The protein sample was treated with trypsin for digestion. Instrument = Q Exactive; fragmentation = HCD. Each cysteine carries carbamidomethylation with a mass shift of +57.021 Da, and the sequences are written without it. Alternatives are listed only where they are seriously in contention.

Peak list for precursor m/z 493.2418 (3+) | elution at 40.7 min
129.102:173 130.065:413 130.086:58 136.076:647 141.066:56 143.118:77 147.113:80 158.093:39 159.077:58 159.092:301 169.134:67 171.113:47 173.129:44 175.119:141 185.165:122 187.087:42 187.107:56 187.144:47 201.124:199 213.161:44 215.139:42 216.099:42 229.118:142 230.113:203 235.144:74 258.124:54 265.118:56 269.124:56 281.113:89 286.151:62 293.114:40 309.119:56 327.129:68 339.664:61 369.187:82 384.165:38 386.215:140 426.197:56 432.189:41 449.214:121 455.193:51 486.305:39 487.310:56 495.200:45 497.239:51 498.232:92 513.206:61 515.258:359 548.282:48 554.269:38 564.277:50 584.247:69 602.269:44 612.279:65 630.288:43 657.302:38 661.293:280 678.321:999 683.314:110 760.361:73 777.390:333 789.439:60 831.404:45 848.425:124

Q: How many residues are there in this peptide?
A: Residues: 13.

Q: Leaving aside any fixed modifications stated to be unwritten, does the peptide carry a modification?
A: Nope.

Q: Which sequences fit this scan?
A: VEGGTWAVYERPN
Confidence in the match: 0.99

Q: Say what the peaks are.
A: imm(Y) = 136.076, internal GT-H2O = 141.066, internal AV-CO = 143.118, internal GT = 159.077, imm(W) = 159.092, internal AV = 171.113, a2 = 201.124, internal GGT = 216.099, b2 = 229.118, y2 = 230.113, internal WA = 258.124, internal YE-CO = 265.118, internal ER = 286.151, internal YE = 293.114, y5++ = 339.664, y3-NH3 = 369.187, y3 = 386.215, b5-H2O = 426.197, internal YER = 449.214, y4-NH3 = 498.232, y4 = 515.258, internal VYER = 548.282, b6-H2O = 612.279, b6 = 630.288, y5-NH3 = 661.293, y5 = 678.321, b7-H2O = 683.314, y6-NH3 = 760.361, y6 = 777.390, y7-NH3 = 831.404, y7 = 848.425

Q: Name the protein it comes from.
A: Gamma-crystallin S (CRYGS, P22914), residues 42 to 54.

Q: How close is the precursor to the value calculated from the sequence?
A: Expected m/z 493.2405; deviation +2.6 ppm.